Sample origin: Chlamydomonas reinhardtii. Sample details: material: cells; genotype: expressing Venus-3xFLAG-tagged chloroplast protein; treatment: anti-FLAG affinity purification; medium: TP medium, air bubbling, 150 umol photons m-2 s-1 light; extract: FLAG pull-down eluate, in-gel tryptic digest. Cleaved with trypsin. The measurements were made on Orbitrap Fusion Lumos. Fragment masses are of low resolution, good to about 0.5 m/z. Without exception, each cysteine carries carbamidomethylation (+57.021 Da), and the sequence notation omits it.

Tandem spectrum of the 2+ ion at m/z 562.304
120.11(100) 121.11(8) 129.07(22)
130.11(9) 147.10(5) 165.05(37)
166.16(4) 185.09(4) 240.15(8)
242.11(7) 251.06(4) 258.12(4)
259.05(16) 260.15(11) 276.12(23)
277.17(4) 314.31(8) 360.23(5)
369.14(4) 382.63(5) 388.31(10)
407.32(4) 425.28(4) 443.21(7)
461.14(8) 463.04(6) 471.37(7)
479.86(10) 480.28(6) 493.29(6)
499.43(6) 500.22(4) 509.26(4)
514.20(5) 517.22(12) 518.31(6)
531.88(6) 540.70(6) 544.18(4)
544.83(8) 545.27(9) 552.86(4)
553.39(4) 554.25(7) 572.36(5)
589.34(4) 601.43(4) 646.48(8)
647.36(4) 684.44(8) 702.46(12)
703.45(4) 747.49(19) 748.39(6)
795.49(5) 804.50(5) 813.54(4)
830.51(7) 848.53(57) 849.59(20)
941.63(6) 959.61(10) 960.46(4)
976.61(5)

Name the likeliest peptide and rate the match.
FQTTEEKLK
Estimated probability: 0.99

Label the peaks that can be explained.
147.10 is y1, 388.31 is y3, 517.22 is y4, 646.48 is y5, 747.49 is y6, 848.53 is y7, 976.61 is y8, 276.12 is b2, 129.07 is y1-H2O, 242.11 is y2-H2O, 499.43 is y4-H2O, 830.51 is y7-H2O, 479.86 is y8-H2O++, 258.12 is b2-H2O, 259.05 is b2-NH3, 360.23 is b3-NH3, 461.14 is b4-NH3, 589.34 is b5-H2O, 959.61 is y8-NH3 or b8-H2O, 553.39 is prec-H2O++, 647.36 is y5 M+1, 748.39 is y6 M+1, 849.59 is y7 M+1